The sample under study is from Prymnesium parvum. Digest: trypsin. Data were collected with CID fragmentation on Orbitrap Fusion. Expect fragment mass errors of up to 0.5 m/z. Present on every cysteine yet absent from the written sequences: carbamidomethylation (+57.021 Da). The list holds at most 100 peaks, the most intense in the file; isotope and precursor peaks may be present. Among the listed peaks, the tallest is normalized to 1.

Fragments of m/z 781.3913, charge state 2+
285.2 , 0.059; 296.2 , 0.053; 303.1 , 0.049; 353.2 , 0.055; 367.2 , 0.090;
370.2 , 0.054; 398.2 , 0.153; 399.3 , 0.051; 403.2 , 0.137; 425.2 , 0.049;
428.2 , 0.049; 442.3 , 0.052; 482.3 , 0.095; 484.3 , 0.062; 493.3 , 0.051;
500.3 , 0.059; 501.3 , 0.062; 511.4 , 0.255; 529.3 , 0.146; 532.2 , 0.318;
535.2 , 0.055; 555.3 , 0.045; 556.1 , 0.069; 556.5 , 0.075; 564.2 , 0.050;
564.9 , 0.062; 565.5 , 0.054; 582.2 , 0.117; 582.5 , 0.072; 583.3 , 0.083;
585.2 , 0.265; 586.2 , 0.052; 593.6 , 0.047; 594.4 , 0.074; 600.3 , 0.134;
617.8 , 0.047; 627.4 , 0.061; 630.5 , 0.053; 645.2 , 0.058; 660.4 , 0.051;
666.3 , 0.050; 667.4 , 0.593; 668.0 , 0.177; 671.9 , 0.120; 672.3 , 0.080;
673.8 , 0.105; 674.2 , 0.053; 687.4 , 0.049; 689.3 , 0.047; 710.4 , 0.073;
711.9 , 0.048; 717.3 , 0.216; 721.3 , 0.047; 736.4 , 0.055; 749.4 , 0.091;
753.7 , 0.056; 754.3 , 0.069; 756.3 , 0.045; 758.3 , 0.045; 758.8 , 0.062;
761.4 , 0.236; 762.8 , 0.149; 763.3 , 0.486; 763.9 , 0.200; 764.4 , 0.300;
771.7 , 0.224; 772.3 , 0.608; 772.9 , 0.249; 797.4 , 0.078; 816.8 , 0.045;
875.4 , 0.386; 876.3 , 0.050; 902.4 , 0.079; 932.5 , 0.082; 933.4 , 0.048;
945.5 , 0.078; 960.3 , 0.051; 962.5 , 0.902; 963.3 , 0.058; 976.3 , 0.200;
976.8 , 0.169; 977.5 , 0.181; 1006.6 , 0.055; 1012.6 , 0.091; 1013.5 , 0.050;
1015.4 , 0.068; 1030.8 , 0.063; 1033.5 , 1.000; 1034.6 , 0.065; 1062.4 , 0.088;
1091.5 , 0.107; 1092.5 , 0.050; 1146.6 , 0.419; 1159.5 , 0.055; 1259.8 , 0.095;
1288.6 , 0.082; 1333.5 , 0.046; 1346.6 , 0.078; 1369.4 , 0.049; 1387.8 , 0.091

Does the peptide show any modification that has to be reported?
Nope.

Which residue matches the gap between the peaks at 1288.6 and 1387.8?
The observed gap, 99.2, agrees with the residue mass of valine (V), 99.1.

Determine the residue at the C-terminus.
Arginine, R.

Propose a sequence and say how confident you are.
TNSLLASNTQEEVR
Match probability: 99%

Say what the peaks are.
- 285.2: b3-H2O
- 303.1: b3
- 398.2: b4-H2O
- 403.2: y3
- 501.3: a5
- 511.4: b5-H2O
- 529.3: b5
- 532.2: y4
- 582.2: b6-H2O
- 600.3: b6
- 660.4: y5
- 673.8: y12^2+
- 687.4: b7
- 761.4: y6
- 772.3: parent-H2O^2+
- 875.4: y7
- 876.3: y7 iso1
- 962.5: y8
- 963.3: y8 iso1
- 1012.6: b10-H2O
- 1033.5: y9
- 1034.6: y9 iso1
- 1146.6: y10
- 1159.5: b11
- 1259.8: y11
- 1288.6: b12
- 1346.6: y12
- 1387.8: b13

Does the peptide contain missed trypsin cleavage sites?
None were missed.